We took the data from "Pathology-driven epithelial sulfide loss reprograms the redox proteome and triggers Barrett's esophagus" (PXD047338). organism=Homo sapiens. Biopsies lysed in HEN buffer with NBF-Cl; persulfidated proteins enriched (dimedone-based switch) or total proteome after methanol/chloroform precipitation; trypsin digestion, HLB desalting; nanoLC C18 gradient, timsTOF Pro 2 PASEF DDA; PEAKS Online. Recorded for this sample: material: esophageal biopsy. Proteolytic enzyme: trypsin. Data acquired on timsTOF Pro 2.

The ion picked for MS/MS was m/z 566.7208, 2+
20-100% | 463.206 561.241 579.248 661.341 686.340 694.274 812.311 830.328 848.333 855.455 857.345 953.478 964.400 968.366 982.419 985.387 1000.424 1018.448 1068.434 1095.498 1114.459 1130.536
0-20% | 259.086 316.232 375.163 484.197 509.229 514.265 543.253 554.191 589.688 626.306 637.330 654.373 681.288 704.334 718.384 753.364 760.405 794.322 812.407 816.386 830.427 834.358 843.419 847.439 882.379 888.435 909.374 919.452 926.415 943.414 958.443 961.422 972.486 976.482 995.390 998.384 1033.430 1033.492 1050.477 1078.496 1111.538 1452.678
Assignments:
* 375.16 = b3-64
* 484.20 = y7-18(2+)
* 554.19 = b4
* 561.24 = y4-18
* 579.25 = y4
* 694.27 = y5
* 857.35 = y6
* 968.37 = y7-17
* 985.39 = y7
Rank 1: M[Oxidation]QYDW[Oxidation]SDR, probability 65%